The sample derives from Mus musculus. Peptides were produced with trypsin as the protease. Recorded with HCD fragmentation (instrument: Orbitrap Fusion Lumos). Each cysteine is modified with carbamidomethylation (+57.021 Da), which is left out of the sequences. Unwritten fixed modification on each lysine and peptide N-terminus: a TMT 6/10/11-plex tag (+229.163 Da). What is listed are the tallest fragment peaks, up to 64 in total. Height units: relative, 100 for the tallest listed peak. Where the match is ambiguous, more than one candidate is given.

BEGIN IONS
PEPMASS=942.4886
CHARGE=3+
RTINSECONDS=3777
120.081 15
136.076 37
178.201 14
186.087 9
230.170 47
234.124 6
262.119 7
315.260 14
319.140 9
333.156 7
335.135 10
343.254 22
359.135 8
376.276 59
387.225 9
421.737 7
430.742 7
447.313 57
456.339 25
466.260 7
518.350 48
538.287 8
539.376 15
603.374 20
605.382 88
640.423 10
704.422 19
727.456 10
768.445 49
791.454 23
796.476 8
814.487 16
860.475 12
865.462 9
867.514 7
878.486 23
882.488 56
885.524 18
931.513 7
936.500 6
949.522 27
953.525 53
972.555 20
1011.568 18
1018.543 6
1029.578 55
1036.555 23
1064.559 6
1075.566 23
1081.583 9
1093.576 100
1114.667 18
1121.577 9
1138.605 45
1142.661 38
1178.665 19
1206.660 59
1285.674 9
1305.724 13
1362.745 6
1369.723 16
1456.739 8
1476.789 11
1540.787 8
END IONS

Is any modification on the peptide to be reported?
Yes, it has oxidation on M3.

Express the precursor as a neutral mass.
2824.444 Da, i.e. (m/z − 1.00728) × 3.

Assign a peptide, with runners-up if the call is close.
ILM[+15.9949]TSSASGIYGNFGQANYSAAK [secure, 99%]

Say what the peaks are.
376.276,y1
447.313,y2
518.350,y3
605.382,y4
768.445,y5
882.488,y6
953.525,y7
1081.583,y8
1138.605,y9
1285.674,y10
1456.739,y12
343.254,b1
456.339,b2
603.374,b3
704.422,b4
791.454,b5
878.486,b6
949.522,b7
1036.555,b8
1093.576,b9
1206.660,b10
1369.723,b11
1540.787,b13
865.462,y6-NH3
1064.559,y8-NH3
1121.577,y9-NH3
539.376,b3-CH4SO
640.423,b4-CH4SO
727.456,b5-CH4SO
814.487,b6-CH4SO
860.475,b6-H2O
885.524,b7-CH4SO
931.513,b7-H2O
972.555,b8-CH4SO
1018.543,b8-H2O
1029.578,b9-CH4SO
1075.566,b9-H2O
1142.661,b10-CH4SO
1305.724,b11-CH4SO
1362.745,b12-CH4SO
1476.789,b13-CH4SO
315.260,a1
1178.665,a10
186.087,int(GQ)
234.124,int(NF-CO)
262.119,int(NF)
319.140,int(GNF)
333.156,int(FGQ)
335.135,int(YGN)
120.081,immonium F
136.076,immonium Y
230.170,tag ion

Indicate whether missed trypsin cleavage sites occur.
There are none.

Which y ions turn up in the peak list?
y1, y2, y3, y4, y5, y6, y7, y8, y9, y10 and y12.

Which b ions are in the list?
b1, b2, b3, b4, b5, b6, b7, b8, b9, b10, b11 and b13.

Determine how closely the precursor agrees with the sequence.
Expected m/z 942.4897; deviation -1.1 ppm.